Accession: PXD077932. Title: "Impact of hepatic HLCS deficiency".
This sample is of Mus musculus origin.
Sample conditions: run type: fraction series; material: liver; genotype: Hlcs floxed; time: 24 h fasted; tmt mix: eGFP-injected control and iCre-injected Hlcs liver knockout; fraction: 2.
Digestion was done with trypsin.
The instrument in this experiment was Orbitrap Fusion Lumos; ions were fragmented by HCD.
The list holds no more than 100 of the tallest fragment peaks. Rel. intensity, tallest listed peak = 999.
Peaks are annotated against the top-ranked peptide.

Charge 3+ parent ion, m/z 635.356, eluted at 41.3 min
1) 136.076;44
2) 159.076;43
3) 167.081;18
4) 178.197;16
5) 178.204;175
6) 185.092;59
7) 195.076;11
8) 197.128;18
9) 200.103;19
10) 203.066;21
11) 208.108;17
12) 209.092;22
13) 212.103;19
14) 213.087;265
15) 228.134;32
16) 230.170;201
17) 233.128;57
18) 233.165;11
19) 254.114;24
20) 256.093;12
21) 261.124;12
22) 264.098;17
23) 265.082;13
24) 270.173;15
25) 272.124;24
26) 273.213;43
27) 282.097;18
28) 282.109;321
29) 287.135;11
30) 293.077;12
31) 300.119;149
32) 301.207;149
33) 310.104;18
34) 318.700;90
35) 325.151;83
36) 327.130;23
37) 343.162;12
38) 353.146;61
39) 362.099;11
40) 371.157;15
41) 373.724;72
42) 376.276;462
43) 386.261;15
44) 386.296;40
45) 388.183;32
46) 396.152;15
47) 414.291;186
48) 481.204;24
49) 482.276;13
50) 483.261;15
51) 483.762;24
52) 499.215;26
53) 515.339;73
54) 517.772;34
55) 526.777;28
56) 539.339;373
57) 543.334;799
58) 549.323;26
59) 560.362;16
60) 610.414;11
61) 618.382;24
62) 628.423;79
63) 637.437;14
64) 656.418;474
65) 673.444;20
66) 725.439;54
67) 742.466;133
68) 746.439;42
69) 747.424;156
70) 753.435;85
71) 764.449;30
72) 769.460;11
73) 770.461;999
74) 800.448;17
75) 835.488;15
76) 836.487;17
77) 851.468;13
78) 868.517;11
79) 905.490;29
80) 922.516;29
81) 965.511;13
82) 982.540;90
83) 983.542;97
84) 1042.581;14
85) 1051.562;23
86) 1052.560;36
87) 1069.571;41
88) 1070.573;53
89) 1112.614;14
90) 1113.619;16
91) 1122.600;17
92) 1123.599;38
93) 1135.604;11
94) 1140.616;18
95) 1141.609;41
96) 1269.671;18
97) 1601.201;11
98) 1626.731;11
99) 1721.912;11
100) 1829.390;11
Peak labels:
mz,ion
376.276,y1 +K(tmt)
539.339,y2 +Y
270.173,y2^2+
318.700,y3^2+ +P
764.449,y4 +Q
835.488,y5 +A
922.516,y6 +S
301.207,b1 +(tmt)-A
414.291,b2 +I
543.334,b3 +E
656.418,b4 +I
770.461,b5 +N
982.540,b7 +PD
1069.571,b8 +S
1140.616,b9 +A
618.382,y3-H2O
746.439,y4-H2O
747.424,y4-NH3
905.490,y6-NH3
753.435,b5-NH3
965.511,b7-NH3
1051.562,b8-H2O
1122.600,b9-H2O
273.213,a1
386.296,a2
515.339,a3
628.423,a4
742.466,a5
1112.614,a9
159.076,int. SA
185.092,int. PD-CO
200.103,int. AQ
203.066,int. DS
212.103,int. NP
213.087,int. PD
228.134,int. IN
233.128,int. PY-CO
261.124,int. PY
282.109,int. PDS-H2O
287.135,int. SAQ
300.119,int. PDS
327.130,int. NPD
371.157,int. PDSA
499.215,int. PDSAQ
136.076,imm. Y
230.170,cleaved tag
983.542,b7 iso1
1070.573,b8 iso1
1113.619,a9 iso1
Match: (tmt)-AIEINPDSAQPYK(tmt) - 99%
Mods: a TMT 6/10/11-plex tag on the N-terminus and a TMT 6/10/11-plex tag on K13
Elemental formula: C80[13C]8H140N18[15N]2O26
Share of listed intensity explained: 82%
Bond coverage: 11 of 12
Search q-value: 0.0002
Source protein: Hsc70-interacting protein (St13, Q99L47)
Organism: Mus musculus
Neutral mass: 1903.046 Da
Residues the ladder does not order: P6-D7